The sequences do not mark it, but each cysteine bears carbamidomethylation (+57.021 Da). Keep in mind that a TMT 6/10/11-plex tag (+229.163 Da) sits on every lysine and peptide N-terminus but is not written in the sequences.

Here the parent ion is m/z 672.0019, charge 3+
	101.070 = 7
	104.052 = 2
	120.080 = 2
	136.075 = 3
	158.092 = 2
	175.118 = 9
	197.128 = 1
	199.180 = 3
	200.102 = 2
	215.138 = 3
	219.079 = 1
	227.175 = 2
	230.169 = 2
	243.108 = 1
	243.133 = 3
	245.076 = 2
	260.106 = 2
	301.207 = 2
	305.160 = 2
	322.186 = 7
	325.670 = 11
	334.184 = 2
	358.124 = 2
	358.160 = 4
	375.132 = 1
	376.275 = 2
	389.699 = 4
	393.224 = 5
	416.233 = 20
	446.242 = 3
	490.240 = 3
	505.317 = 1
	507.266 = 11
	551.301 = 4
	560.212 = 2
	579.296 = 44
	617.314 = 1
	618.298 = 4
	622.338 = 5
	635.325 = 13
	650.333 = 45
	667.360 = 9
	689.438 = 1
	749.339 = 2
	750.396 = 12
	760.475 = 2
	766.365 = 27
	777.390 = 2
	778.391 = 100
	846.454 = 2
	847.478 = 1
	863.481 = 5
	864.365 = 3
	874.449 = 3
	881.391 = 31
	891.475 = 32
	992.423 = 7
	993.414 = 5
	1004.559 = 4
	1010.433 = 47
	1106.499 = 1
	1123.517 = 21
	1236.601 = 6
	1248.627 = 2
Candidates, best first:
- ADYAQLLEDMQNAFR	99%
Mods: only the fixed ones; Calculated mass: 2012.9829 Da; Precursor error: +0.5 ppm; Intensity explained: 92%; Cleavages seen: 14 of 14; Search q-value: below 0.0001; From protein: V-type proton ATPase catalytic subunit A (ATP6V1A, A0ABI7XGE4); Position in protein: 600-614; Protein's organism: Felis catus; Neutral mass: 2012.984 Da
Labelled peaks: 101.07 -> imm(Q), 104.05 -> imm(M), 120.08 -> imm(F), 136.08 -> imm(Y), 158.09 -> y(1)-NH3, 175.12 -> y(1), 199.18 -> LL-CO internal, 200.10 -> AQ internal, 215.14 -> LE-CO internal, 227.18 -> LL internal, 230.17 -> intact tag, 243.11 -> QN internal, 243.13 -> LE internal, 245.08 -> ED internal, 260.11 -> MQ internal, 301.21 -> b(1), 305.16 -> y(2)-NH3, 322.19 -> y(2), 358.16 -> LED internal, 375.13 -> DMQ internal, 393.22 -> y(3), 416.23 -> b(2), 490.24 -> y(4)-NH3, 507.27 -> y(4), 551.30 -> a(3), 579.30 -> b(3), 618.30 -> y(5)-NH3, 622.34 -> a(4), 635.33 -> y(5), 650.33 -> b(4), 749.34 -> y(6)-NH3, 750.40 -> a(5), 766.37 -> y(6), 778.39 -> b(5), 863.48 -> a(6), 864.37 -> y(7)-NH3, 874.45 -> b(6)-NH3, 881.39 -> y(7), 891.48 -> b(6), 992.42 -> y(8)-H2O, 993.41 -> y(8)-NH3, 1004.56 -> b(7), 1010.43 -> y(8), 1106.50 -> y(9)-NH3, 1123.52 -> y(9), 1236.60 -> y(10), 1248.63 -> b(9)

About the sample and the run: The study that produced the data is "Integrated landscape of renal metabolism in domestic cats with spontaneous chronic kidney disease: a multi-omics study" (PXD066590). Taxon: Felis catus. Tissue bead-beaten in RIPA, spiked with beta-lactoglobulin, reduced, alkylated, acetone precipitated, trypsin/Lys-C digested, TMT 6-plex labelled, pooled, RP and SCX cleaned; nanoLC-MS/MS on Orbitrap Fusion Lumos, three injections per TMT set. The protein sample was treated with trypsin for digestion. Analysis was carried out on Orbitrap Fusion Lumos.